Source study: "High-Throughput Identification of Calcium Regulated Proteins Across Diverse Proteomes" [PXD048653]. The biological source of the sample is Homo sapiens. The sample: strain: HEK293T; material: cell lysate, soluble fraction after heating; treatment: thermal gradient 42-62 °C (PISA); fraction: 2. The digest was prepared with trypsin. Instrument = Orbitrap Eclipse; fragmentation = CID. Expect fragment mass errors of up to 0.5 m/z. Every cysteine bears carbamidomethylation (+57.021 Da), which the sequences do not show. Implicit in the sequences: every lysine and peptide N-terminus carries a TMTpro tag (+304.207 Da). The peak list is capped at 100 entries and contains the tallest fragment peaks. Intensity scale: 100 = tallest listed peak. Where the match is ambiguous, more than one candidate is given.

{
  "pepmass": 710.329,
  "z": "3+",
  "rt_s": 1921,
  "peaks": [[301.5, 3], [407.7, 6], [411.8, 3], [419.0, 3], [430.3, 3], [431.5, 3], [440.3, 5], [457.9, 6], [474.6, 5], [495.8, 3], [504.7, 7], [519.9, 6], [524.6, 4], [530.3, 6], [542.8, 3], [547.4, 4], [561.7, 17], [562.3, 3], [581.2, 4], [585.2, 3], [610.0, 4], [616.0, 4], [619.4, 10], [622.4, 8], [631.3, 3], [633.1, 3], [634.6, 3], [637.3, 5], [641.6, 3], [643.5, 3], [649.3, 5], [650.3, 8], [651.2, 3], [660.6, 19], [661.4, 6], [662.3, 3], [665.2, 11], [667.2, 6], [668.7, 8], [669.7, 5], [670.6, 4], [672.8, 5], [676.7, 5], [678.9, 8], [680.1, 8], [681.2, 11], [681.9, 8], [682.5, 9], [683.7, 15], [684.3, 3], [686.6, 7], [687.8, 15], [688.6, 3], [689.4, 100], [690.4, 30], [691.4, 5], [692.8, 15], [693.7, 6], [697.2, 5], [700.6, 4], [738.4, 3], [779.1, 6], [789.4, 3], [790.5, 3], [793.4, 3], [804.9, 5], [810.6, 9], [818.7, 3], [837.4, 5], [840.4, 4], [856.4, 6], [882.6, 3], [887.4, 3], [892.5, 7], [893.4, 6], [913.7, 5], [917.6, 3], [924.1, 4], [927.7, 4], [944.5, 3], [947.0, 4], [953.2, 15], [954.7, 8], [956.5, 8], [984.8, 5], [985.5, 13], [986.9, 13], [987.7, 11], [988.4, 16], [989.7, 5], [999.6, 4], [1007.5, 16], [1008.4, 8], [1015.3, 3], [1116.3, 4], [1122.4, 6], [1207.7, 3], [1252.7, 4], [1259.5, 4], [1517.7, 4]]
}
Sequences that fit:
1. NTNEEDDEVREAM[+15.9949]TR (good, 90%)
Mods: oxidation on M13 | Chemical formula: C77[13C]7H138N24[15N]2O36S | Bond coverage: 2 of 14 | Protein: Double-strand break repair protein MRE11 (MRE11, P49959) | Species: Homo sapiens | Precursor neutral mass: 2127.965 Da | Residues whose order the peaks leave open: N1-E4, D6-R15
Ions assigned:
619.4  y10++
683.7  y11++ +E
892.5  b5
561.7  y9++ or b7++
1007.5  b6 or y8